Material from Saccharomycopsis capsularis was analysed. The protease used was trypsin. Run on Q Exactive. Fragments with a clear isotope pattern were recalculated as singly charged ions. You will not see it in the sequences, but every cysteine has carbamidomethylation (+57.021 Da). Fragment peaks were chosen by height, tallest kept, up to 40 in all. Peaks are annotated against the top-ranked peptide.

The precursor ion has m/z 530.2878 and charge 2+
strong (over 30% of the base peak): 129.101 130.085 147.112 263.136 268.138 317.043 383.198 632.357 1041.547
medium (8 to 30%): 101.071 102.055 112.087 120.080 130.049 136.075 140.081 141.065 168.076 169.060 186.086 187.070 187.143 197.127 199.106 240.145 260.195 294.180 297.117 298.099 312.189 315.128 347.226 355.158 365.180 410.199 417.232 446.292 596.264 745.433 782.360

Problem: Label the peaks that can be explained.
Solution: 147.112 [y1] | 260.195 [y2] | 347.226 [y3] | 446.292 [y4] | 632.357 [y6] | 745.433 [y7] | 186.086 [b2] | 315.128 [b3] | 129.101 [y1-H2O] | 130.085 [y1-NH3] | 168.076 [b2-H2O] | 169.060 [b2-NH3] | 297.117 [b3-H2O] | 298.099 [b3-NH3] | 410.199 [b4-H2O] | 596.264 [b6-H2O] | 782.360 [b8-H2O] | 101.071 [a1] | 187.070 [internal GE] | 102.055 [imm(E)]

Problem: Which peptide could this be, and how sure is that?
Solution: QGEIGEVSIK
Posterior probability: 0.99
Not ruled out: nothing close